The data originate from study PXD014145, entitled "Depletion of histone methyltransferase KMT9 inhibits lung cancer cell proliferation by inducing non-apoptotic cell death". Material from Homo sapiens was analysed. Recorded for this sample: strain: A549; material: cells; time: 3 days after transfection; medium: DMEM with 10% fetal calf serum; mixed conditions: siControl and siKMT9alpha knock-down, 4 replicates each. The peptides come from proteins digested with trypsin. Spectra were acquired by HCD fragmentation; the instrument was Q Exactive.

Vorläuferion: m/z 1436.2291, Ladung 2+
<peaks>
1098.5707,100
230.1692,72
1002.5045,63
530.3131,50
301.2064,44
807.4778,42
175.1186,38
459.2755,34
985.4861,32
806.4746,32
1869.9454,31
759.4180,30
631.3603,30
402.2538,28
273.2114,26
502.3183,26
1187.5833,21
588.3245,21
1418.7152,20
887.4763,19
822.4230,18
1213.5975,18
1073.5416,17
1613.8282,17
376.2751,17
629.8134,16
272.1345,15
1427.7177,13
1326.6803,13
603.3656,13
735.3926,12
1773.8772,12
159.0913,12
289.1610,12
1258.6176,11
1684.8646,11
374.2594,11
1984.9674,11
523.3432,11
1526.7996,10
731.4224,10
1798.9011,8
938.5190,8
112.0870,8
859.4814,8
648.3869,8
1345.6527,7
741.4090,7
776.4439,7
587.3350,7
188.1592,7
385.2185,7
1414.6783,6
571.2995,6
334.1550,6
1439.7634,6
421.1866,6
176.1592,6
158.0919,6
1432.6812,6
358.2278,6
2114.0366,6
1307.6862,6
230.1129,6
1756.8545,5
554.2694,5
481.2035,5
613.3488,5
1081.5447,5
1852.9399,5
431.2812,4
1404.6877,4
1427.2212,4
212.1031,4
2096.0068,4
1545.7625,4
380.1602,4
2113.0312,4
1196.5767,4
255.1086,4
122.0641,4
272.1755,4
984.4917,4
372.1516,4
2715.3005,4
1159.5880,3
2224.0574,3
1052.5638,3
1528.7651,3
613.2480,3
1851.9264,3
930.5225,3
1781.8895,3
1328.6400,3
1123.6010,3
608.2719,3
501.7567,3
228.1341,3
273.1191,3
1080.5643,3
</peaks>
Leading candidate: [TMT6plex]-ATGATQQDANASSLLDIYSFWLNR (0.99)
Modified residues: a TMT 6/10/11-plex tag on the N-terminus
Molecular formula: C124[13C]4H196N33[15N]O41
Calculated monoisotopic mass: 2870.4402 Da
Bond coverage: 22 of 23
Organism: Homo sapiens
Neutral mass: 2870.444 Da
Residues whose order the peaks leave open: W21-L22
Marked peaks: y1 (175.1186) | y2 (289.1610) | y4 (588.3245) | y5 (735.3926) | y6 (822.4230) | y7 (985.4861) | y8 (1098.5707) | y9 (1213.5975) | y10 (1326.6803) | y11 (1439.7634) | y12 (1526.7996) | y13 (1613.8282) | y14 (1684.8646) | y15 (1798.9011) | y16 (1869.9454) | y17 (1984.9674) | y18 (2113.0312) | b1 (301.2064) | b2 (402.2538) | b3 (459.2755) | b4 (530.3131) | b5 (631.3603) | b6 (759.4180) | b7 (887.4763) | b8 (1002.5045) | b9 (1073.5416) | b10 (1187.5833) | b11 (1258.6176) | b12 (1345.6527) | b13 (1432.6812) | b14 (1545.7625) | b16 (1773.8772) | y1-NH3 (158.0919) | y2-NH3 (272.1345) | y3-NH3 (385.2185) | y4-NH3 (571.2995) | y8-H2O (1080.5643) | y8-NH3 (1081.5447) | y9-NH3 (1196.5767) | y15-NH3 (1781.8895) | y16-H2O (1851.9264) | y18-NH3 (2096.0068) | y19-NH3 (2224.0574) | b5-H2O (613.3488) | b6-H2O (741.4090) | b8-H2O (984.4917) | b13-H2O (1414.6783) | b16-NH3 (1756.8545) | a1 (273.2114) | a2 (374.2594) | a3 (431.2812) | a4 (502.3183) | a5 (603.3656) | a6 (731.4224) | a7 (859.4814) | a10 (1159.5880) | a13 (1404.6877) | prec-H2O(2+) (1427.2212) | prec-NH3(2+) (1427.7177) | int TQ-H2O (212.1031) | int LN (228.1341) | int TQ (230.1129) | int NAS-H2O (255.1086) | int NAS (273.1191) | int FW (334.1550) | int QQD (372.1516) | int SFW (421.1866) | R-NH3 immonium (112.0870) | W immonium (159.0913) | cleaved tag (230.1692) | y16-H2O+i (1852.9399) | y18+i (2114.0366)